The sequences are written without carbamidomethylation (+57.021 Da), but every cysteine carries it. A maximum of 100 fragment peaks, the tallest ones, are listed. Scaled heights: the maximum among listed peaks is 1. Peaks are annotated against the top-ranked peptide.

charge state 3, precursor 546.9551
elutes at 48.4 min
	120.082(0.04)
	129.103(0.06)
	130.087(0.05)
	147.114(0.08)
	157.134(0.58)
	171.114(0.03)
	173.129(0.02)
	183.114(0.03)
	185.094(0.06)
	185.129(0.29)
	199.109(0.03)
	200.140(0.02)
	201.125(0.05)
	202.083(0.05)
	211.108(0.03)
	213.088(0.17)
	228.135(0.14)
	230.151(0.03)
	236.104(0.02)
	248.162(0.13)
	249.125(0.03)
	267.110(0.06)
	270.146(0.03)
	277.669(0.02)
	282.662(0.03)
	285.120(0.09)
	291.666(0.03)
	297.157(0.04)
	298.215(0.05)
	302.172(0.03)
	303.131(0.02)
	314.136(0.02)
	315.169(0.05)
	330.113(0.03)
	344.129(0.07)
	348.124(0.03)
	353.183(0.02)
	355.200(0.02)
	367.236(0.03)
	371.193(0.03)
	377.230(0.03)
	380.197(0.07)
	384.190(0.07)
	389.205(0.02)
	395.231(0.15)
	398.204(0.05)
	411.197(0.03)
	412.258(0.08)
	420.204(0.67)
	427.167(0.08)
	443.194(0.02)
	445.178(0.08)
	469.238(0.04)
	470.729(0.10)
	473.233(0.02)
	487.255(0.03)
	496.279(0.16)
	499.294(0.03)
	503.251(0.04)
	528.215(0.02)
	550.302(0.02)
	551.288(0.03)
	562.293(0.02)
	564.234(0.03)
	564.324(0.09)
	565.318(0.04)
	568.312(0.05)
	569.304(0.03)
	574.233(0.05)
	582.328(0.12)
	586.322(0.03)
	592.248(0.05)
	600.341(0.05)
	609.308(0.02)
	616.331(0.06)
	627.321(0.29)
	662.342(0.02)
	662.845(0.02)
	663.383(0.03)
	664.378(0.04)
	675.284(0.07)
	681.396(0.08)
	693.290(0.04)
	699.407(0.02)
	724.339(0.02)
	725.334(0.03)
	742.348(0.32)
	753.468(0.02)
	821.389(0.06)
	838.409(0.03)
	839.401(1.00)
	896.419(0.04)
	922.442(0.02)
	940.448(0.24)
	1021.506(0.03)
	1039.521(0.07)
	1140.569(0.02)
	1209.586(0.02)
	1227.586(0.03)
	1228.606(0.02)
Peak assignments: y1 +K (147.114), y2 +T (248.162), y3 +F (395.231), y4 +T (496.279), y5 +M (627.321), y6 +N[Deamidated] (742.348), y7 +P (839.401), y7++ (420.204), y8 +T (940.448), y8++ (470.729), y9 +V (1039.521), y10 +T (1140.569), b2 +AI (185.129), b3 +I (298.215), b4 +N (412.258), b5 +S (499.294), b6 +T (600.341), b7 +V (699.407), y1-H2O (129.103), y1-NH3 (130.087), y2-H2O (230.151), y5-H2O (609.308), y6-H2O (724.339), y7-H2O (821.389), y7-H2O++ (411.197), y8-H2O (922.442), y9-H2O (1021.506), y11-H2O (1209.586), b6-H2O (582.328), b7-H2O (681.396), a2 (157.134), internal TP-CO (171.114), internal TV-CO (173.129), internal TV-H2O (183.114), internal PN[Deamidated]-CO (185.094), internal TP (199.109), internal IN-CO (200.140), internal TV (201.125), internal NS (202.083), internal PN[Deamidated] (213.088), internal IN (228.135), internal TF (249.125), internal NST-H2O (285.120), internal INS-H2O (297.157), internal TVT (302.172), internal NST (303.131), internal TPN[Deamidated] (314.136), internal INS (315.169), internal N[Deamidated]MT-H2O (330.113), internal PN[Deamidated]M (344.129), internal N[Deamidated]MT (348.124), internal STVT (389.205), internal TPN[Deamidated]M (445.178), internal PN[Deamidated]MTF (592.248), internal PN[Deamidated]MTFT (693.290), Imm-F (120.082)
Hits: {"AIINSTVTPN[Deamidated]MTFTK": "firm"}
Modified residues: deamidation on N10
Precursor error: +6.1 ppm
Explained intensity: 79%
Protein match: Homer protein homolog 3 (HOMER3, Q9NSC5)
Location: 58-72
Neutral mass: 1637.843 Da
Order not fixed by the main ion series: A1-I2

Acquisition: Organism(s): Homo sapiens. The proteins were cleaved with trypsin. MS2 fragmentation method: HCD.